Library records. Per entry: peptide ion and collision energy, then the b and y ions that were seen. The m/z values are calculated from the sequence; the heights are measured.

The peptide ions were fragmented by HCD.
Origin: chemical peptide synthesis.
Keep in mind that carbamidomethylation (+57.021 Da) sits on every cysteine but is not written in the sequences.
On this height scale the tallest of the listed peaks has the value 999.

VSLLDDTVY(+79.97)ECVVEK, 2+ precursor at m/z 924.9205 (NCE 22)
147.113 90 y1
276.155 200 y2
300.192 330 b3
375.224 270 y3
413.276 320 b4
528.303 390 b5
634.323 130 y5
643.330 360 b6
744.377 290 b7
763.365 330 y6
775.328 360 y12^2
831.870 799 y13^2
843.446 250 b8
1006.395 999 y7
1105.464 400 y8
1206.511 480 y9
1321.538 569 y10
1436.565 669 y11
1549.649 130 y12

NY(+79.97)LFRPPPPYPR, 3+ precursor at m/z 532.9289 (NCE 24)
315.174 30 y5^2
358.080 270 b2
363.700 70 y6^2
387.670 100 b5^2
412.227 260 y7^2
436.197 90 b6^2
471.164 90 b3
484.723 120 b7^2
490.277 180 y8^2
532.288 569 y4
533.250 999 b8^2
563.811 360 y9^2
618.232 10 b4
620.353 709 y10^2
629.341 170 y5
726.393 40 y6
741.868 370 y11^2
774.333 170 b5
823.446 80 y7
871.386 30 b6

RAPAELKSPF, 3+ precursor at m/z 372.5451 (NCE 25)
163.103 70 b3^2
166.086 180 y1
228.146 959 b2
263.139 380 y2
296.179 60 y5^2
325.198 30 b3
350.171 290 y3
383.732 50 b7^2
396.235 999 b4
427.248 280 b8^2
475.775 220 b9^2
478.266 300 y4
480.263 10 y9^2
525.278 509 b5
591.350 280 y5
638.362 130 b6
720.393 80 y6
766.457 40 b7

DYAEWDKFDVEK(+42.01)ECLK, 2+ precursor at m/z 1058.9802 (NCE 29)
147.113 320 y1
260.197 230 y2
279.098 999 b2
350.135 939 b3
420.228 609 y3
479.177 769 b4
549.270 380 y4
665.257 270 b5
669.342 190 y10^2
719.376 529 y5
726.856 100 y11^2
780.284 150 b6
819.895 310 y12^2
848.418 450 y6
884.417 250 y13^2
919.935 340 y14^2
947.487 450 y7
1001.467 320 y15^2
1055.447 240 b8
1062.514 669 y8
1170.474 210 b9
1209.582 789 y9
1269.542 140 b10
1337.677 430 y10
1398.585 120 b11
1452.704 450 y11
1568.690 40 b12
1638.783 170 y12
1697.733 40 b13

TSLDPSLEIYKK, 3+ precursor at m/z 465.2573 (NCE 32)
147.113 120 y1
189.087 290 b2
275.208 160 y2
276.181 20 y4^2
302.171 10 b3
397.245 30 y6^2
417.198 110 b4
438.271 190 y3
440.761 40 y7^2
489.287 999 y8^2
514.251 10 b5
546.800 130 y9^2
551.355 150 y4
601.283 40 b6
603.342 20 y10^2
646.858 20 y11^2
680.398 180 y5
714.367 10 b7
793.482 110 y6
880.514 160 y7
977.567 200 y8
1092.594 50 y9